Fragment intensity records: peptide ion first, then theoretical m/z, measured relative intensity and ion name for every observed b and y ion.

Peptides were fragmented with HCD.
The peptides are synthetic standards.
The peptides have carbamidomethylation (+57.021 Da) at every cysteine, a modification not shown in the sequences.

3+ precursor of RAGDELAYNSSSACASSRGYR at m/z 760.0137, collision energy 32
	175.119 / 999 "y1"
	400.194 / 999 "b4"
	529.237 / 333 "b5"
	713.358 / 666 "b7"
	875.402 / 333 "y16²⁺"
	876.421 / 333 "b8"
	939.924 / 999 "y17²⁺"
	1061.466 / 333 "y20²⁺"

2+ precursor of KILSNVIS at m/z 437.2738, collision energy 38
	106.050 / 846 "y1"
	219.134 / 374 "y2"
	242.186 / 194 "b2"
	355.270 / 430 "b3"
	442.302 / 166 "b4"
	556.345 / 791 "b5"
	655.414 / 999 "b6"

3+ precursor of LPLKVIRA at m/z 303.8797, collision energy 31
	211.144 / 140 "b2"
	246.156 / 90 "y2"
	293.705 / 80 "y5²⁺"
	350.247 / 50 "y6²⁺"
	359.240 / 260 "y3"
	398.774 / 60 "y7²⁺"
	458.309 / 669 "y4"
	586.404 / 999 "y5"
	699.488 / 500 "y6"

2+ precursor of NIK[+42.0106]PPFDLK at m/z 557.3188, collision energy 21
	147.113 / 10 "y1"
	228.134 / 200 "b2"
	260.197 / 50 "y2"
	398.240 / 500 "b3"
	443.755 / 340 "y7²⁺"
	500.297 / 70 "y8²⁺"
	619.345 / 20 "y5"
	716.398 / 999 "y6"
	854.441 / 20 "b7"
	886.503 / 490 "y7"
	967.525 / 20 "b8"